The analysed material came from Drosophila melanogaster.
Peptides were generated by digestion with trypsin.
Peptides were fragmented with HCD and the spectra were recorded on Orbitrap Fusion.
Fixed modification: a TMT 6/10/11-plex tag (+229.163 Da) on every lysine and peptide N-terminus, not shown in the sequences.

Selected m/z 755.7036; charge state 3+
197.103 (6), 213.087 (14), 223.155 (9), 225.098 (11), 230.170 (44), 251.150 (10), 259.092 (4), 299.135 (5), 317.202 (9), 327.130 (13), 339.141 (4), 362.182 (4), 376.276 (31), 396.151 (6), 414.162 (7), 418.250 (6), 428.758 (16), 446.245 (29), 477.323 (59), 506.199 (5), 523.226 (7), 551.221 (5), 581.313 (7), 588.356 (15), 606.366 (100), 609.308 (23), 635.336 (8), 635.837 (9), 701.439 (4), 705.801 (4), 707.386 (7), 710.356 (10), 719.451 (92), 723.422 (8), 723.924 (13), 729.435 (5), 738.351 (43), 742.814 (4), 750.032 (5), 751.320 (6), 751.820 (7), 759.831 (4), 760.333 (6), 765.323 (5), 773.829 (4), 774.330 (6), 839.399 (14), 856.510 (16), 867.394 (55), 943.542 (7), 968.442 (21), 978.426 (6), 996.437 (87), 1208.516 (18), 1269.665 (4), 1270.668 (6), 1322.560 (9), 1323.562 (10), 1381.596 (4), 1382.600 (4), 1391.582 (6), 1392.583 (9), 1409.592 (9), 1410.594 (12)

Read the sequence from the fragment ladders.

The uncharged mass of the precursor at m/z 755.7036 (3+) is 2264.089 Da.

Stepping through the y ions from the C-terminus, beginning from water plus a proton (19.018):
y1 376.276: +357.258 = K(+229.16)
y2 477.323: +101.047 = T
y3 606.366: +129.043 = E
y4 719.451: +113.085 = L/I
y5 856.510: +137.059 = H
y6 943.542: +87.032 = S
y 1269.665: +326.123 = possibly Y + Y
Delta (MH+ - last y): 995.43 = a gap, not read here

b series, reading in from the N-terminus, initial value a proton (1.007):
b1 317.202: +316.195 = S with the terminal +229.16
b2 446.245: +129.043 = E
b3 609.308: +163.063 = Y
b4 738.351: +129.043 = E
b5 867.394: +129.043 = E
b6 996.437: +129.043 = E
b8 1208.516: +212.079 = a gap consistent with D + P
b9 1322.560: +114.044 = N
b10 1409.592: +87.032 = S

Sequence with mass gaps: SEYEEE<212.079>NSHLETK. L is written for L/I.

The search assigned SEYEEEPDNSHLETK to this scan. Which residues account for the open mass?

212.079: PD, 212.080 by calculation
Whole peptide: calculated 2264.085 Da, measured 2264.089.

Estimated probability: 99%
Ions assigned: 197.103 internal-SH-CO; 213.087 internal-PD; 223.155 internal-HL-CO; 225.098 internal-SH; 230.170 whole tag; 251.150 internal-HL; 259.092 internal-EE; 317.202 b1; 327.130 internal-PDN; 339.141 internal-NSH; 376.276 y1; 414.162 internal-PDNS; 418.250 a2; 428.758 y5++; 446.245 b2; 477.323 y2; 551.221 internal-PDNSH; 581.313 a3; 588.356 y3-H2O; 606.366 y3; 609.308 b3; 635.336 y9++; 635.837 y9++ iso1; 701.439 y4-H2O; 710.356 a4; 719.451 y4; 738.351 b4; 750.032 prec-NH3+++; 773.829 b11++; 774.330 b11++ iso1; 839.399 a5; 856.510 y5; 867.394 b5; 943.542 y6; 968.442 a6; 978.426 b6-H2O; 996.437 b6; 1208.516 b8; 1269.665 y9; 1270.668 y9 iso1; 1322.560 b9; 1323.562 b9 iso1; 1381.596 a10; 1382.600 a10 iso1; 1391.582 b10-H2O; 1392.583 b10-H2O iso1; 1409.592 b10; 1410.594 b10 iso1